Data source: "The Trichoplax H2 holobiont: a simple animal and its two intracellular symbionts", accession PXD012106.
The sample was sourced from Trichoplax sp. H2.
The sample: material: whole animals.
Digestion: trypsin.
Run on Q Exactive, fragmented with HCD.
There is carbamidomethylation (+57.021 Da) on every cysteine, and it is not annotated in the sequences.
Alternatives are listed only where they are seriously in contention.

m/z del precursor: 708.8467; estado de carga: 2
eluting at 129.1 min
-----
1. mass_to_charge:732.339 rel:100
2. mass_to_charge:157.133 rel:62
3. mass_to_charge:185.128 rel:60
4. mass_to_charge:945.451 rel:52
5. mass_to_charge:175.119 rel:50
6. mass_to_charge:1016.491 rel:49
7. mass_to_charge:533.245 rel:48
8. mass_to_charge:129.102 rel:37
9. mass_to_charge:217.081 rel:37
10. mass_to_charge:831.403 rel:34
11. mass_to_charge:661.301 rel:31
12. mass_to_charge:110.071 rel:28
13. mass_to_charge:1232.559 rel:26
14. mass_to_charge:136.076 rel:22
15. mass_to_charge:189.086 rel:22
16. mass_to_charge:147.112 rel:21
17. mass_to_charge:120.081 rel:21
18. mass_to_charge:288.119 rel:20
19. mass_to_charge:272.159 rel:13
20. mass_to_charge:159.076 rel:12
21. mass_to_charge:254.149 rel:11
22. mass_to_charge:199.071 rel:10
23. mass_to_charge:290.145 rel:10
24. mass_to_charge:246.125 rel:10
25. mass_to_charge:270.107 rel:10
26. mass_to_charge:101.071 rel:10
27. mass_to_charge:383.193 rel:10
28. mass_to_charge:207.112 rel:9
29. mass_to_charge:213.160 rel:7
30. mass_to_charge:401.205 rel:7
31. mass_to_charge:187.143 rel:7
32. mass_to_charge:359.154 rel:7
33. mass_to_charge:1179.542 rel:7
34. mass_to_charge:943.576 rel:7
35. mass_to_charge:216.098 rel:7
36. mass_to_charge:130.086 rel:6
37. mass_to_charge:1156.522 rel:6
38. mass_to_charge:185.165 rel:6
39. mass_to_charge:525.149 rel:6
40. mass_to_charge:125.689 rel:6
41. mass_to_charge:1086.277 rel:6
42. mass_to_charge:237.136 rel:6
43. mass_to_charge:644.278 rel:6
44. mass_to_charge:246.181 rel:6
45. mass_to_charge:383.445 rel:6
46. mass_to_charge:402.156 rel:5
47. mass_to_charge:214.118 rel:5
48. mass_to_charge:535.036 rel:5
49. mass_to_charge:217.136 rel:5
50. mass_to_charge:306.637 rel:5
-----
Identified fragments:
ion	m/z
imm Q	101.071
a2	157.133
int AS	159.076
y1	175.119
b2	185.128
int SE-CO	189.086
int SE-H2O	199.071
int NV	214.118
int SE	217.081
b3-H2O	254.149
int ASE-H2O	270.107
b3	272.159
int ASE	288.119
y2	290.145
int ASEA	359.154
b4-H2O	383.193
b4	401.205
y4	533.245
y5-NH3	644.278
y5	661.301
y6	732.339
y7	831.403
y8	945.451
y9	1016.491
y11	1232.559
Assignment: LASEANVAQGWDR (99%)
Theoretical neutral mass: 1415.6793 Da | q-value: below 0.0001